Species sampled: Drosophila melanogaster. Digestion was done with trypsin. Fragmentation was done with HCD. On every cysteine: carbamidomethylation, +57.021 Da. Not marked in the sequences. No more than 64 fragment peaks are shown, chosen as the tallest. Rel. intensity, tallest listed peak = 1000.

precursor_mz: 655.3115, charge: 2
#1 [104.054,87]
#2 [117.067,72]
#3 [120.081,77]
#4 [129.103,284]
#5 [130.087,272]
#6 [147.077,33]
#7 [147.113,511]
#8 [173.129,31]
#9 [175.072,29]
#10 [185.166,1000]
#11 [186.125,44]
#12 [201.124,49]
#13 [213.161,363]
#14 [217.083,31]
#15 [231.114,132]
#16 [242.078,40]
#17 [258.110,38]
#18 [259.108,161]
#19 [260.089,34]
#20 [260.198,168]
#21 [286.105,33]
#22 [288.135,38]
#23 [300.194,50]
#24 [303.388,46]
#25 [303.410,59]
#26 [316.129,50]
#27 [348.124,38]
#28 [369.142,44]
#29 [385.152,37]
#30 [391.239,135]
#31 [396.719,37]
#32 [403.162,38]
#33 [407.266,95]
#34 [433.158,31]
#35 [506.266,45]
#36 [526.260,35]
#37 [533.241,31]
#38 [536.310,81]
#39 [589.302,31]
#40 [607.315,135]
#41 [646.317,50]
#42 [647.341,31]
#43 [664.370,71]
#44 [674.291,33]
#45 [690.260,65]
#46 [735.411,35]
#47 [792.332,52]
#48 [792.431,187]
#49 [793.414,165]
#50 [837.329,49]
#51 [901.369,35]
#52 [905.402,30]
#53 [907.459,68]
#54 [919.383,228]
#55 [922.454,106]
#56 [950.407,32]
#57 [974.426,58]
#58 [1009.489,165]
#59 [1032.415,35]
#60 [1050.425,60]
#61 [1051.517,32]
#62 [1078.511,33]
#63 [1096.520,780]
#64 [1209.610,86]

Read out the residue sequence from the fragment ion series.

The neutral mass of the precursor (m/z 655.3115, 2+) is 1308.608 Da.

y series, C-terminal residue first, counted from water plus a proton (19.018):
y1 147.113: +128.095 = K
y2 260.198: +113.085 = L/I
y3 391.239: +131.041 = M
y4 506.266: +115.027 = D
y5 607.315: +101.049 = T
y6 735.411: +128.096 = K
y7 792.431: +57.020 = G
y8 907.459: +115.028 = D
y10 1051.517: +144.058 = possibly G + S
Subtract the last y ion from the whole peptide (MH+): 258.10 = a gap consistent with E + E

Series: b; read from: N-terminus; start: a proton (1.007):
b2 259.108: +258.101 = a gap consistent with E + E
b3 316.129: +57.021 = G
b4 403.162: +87.033 = S
b? 919.383: +516.221 = a gap of unknown composition
b? 1050.425: +131.042 = M
Going from the last b ion to the whole peptide (MH+ minus water): 241.18 = possibly K + L/I

Together the steps give (258.101 Da)GSDGKTDMLK, with each open stretch written as its mass. L stands for leucine or isoleucine, which have the same mass.

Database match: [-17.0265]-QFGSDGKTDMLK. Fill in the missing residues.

258.101 Da is [-17.0265]-QF, whose residues add up to 258.100.
The peptide's calculated mass is 1308.602 Da.

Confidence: secure, 99%
Peak identities: imm M at 104.054, imm F at 120.081, y1-H2O at 129.103, y1-NH3 at 130.087, y1 at 147.113, a2 at 231.114, int(GSD-H2O) at 242.078, b2 at 259.108, int(GSD) at 260.089, y2 at 260.198, a3 at 288.135, b3 at 316.129, int(TDM) at 348.124, b4-H2O at 385.152, y3 at 391.239, y7++ at 396.719, b4 at 403.162, y4 at 506.266, y10++ at 526.260, y5-H2O at 589.302, y5 at 607.315, y6 at 735.411, y7 at 792.431, b9-H2O at 901.369, y8 at 907.459, b9 at 919.383, b10-H2O at 1032.415, b10 at 1050.425, y10 at 1051.517